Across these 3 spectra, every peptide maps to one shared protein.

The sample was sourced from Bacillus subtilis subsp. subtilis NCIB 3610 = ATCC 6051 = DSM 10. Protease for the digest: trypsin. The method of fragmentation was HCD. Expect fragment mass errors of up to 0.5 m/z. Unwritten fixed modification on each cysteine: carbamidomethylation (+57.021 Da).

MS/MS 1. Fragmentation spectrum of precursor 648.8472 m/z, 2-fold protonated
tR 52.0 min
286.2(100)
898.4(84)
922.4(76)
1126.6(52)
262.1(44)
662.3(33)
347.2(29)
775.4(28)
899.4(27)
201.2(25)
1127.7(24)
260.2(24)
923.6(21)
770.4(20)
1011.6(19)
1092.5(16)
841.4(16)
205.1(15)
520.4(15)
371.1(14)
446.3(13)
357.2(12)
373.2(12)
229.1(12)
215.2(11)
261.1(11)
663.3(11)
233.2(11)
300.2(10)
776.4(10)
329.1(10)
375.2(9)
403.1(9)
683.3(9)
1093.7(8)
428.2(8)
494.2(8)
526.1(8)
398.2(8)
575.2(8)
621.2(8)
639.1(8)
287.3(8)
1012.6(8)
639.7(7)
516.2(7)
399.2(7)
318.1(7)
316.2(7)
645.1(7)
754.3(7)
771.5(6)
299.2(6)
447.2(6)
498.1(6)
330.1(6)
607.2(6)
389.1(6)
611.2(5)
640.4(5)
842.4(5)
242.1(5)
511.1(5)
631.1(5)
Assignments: 260.2 = y2 +IK; 389.1 = y3 +E; 446.3 = y4 +G; 575.2 = y5 +E; 662.3 = y6 +S; 775.4 = y7 +L; 922.4 = y8 +F; 1092.5 = y10 +GI; 205.1 = b2 +GF; 262.1 = b3 +G; 375.2 = b4 +I; 242.1 = y2-H2O; 371.1 = y3-H2O; 428.2 = y4-H2O; 357.2 = b4-H2O; 347.2 = a4; 494.2 = a5; 639.7 = parent-H2O++; 663.3 = y6 13C; 776.4 = y7 13C; 923.6 = y8 13C; 1093.7 = y10 13C
Peptide candidates:
  GFGIFLSEGEIK (99%)

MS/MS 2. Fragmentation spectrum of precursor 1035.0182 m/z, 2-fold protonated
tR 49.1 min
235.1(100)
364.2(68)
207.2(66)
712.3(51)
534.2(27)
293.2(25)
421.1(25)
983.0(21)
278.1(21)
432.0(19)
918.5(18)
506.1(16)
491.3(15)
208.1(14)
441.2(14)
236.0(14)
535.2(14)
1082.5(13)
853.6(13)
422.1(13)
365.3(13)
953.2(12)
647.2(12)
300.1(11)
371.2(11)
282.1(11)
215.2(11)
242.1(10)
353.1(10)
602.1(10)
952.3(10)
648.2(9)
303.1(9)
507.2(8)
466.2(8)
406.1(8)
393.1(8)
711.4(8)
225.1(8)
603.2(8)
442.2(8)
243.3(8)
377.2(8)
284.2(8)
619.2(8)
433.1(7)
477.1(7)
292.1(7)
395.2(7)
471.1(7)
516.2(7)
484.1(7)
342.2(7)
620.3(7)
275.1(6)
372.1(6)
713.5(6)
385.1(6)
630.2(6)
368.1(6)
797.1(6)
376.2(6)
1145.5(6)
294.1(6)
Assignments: 278.1 = y2 +MK; 441.2 = y3 +Y; 712.3 = y11++; 853.6 = y14++ +IGL; 235.1 = b2 +AY; 364.2 = b3 +E; 477.1 = b4 +I; 534.2 = b5 +G; 516.2 = b5-H2O; 207.2 = a2; 506.1 = a5; 619.2 = a6; 365.3 = b3 13C
Peptide candidates:
  AYEIGLPDEELRLEYMK (99%)

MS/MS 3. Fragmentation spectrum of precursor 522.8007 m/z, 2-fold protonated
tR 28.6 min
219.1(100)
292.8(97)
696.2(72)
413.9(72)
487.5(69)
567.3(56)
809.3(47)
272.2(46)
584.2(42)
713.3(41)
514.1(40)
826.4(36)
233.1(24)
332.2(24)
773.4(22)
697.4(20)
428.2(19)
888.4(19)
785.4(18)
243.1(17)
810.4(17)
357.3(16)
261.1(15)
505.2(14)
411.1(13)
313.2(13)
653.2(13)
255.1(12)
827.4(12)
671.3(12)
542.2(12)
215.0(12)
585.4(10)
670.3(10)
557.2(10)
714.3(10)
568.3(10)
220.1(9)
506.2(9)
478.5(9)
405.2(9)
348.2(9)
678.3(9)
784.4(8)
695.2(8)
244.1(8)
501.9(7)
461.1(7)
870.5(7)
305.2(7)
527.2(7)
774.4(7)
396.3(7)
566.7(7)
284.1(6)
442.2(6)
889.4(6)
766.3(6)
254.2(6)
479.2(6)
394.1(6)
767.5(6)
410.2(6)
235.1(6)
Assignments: 272.2 = y2 +PR; 428.2 = y3 +R; 527.2 = y4 +V; 584.2 = y5 +G; 292.8 = y5++; 713.3 = y6 +E; 357.3 = y6++; 826.4 = y7 +L; 413.9 = y7++; 487.5 = y8++ +F; 219.1 = b2 +AF; 332.2 = b3 +L; 461.1 = b4 +E; 773.4 = b7 +GVR; 870.5 = b8 +P; 254.2 = y2-H2O; 255.1 = y2-NH3; 410.2 = y3-H2O; 567.3 = y5-NH3; 514.1 = parent-H2O++; 568.3 = y5-NH3 13C; 585.4 = y5 13C; 714.3 = y6 13C; 774.4 = b7 13C; 827.4 = y7 13C
Peptide candidates:
  AFLEGVRPR (99%)

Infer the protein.
Uncharacterized ATPase YjoB (yjoB, O34703).

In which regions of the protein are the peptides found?
AFLEGVRPR (144-152), AYEIGLPDEELRLEYMK (332-348), GFGIFLSEGEIK (351-362).

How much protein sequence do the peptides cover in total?
Residues covered: 38; residues in the protein: 423; coverage: 9%.